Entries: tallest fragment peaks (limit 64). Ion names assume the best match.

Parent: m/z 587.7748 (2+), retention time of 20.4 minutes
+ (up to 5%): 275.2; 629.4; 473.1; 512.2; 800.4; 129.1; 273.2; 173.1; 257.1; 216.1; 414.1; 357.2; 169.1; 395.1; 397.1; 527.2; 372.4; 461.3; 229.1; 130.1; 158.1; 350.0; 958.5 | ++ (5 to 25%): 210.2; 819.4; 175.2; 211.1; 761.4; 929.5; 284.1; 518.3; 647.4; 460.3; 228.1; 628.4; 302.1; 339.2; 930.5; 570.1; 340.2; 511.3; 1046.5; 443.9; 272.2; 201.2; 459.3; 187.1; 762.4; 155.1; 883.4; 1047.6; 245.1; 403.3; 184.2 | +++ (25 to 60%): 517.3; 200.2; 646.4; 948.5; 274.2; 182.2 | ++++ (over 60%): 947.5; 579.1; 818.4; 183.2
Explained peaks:
m/z 158.1: y1-NH3+
m/z 175.2: y1+
m/z 200.2: a2+
m/z 210.2: b2-H2O+
m/z 228.1: b2+
m/z 257.1: y2-NH3+
m/z 274.2: y2+
m/z 339.2: b3-H2O+
m/z 357.2: b3+
m/z 397.1: b4-NH3+
m/z 403.3: y3+
m/z 460.3: y4+
m/z 461.3: y4+ isotope
m/z 511.3: b5-H2O+
m/z 517.3: y5+
m/z 518.3: y5+ isotope
m/z 579.1: precursor-H2O++
m/z 628.4: y6-H2O+
m/z 646.4: y6+
m/z 647.4: y6+ isotope
m/z 761.4: y7+
m/z 762.4: y7+ isotope
m/z 800.4: y8-H2O+
m/z 818.4: y8+
m/z 819.4: y8+ isotope
m/z 883.4: b9-H2O+
m/z 929.5: y9-H2O+
m/z 930.5: y9-H2O+ isotope
m/z 947.5: y9+
m/z 948.5: y9+ isotope
m/z 1046.5: y10+
m/z 1047.6: y10+ isotope
Candidate peptides:
1) QVEGDEGGEVR, probability 99%
Modifications: none
Chemical formula: C46H75N15O21
Monoisotopic mass: 1173.5262 Da
Error: +7.5 ppm
Explained intensity: 73%
Cleavages seen: 10 of 10
Protein: Acetyl-CoA carboxylase, putative (Tb08.10K10.720, Q57YR7)
Species: Trypanosoma brucei
Neutral mass: 1173.535 Da

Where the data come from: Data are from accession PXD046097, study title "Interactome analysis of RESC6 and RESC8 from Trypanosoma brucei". This one is from Trypanosoma brucei. Experimental condition: strain: procyclic form 29-13; material: mitochondrial extract; extract: streptavidin pulldown of biotinylated proteins; genotype: RESC8-TurboID, RESC14 RNAi. Proteins were cut into peptides with trypsin. MS/MS on Orbitrap Fusion Lumos, fragmentation by HCD. Fragments were measured at unit resolution, so match them within 0.5 m/z.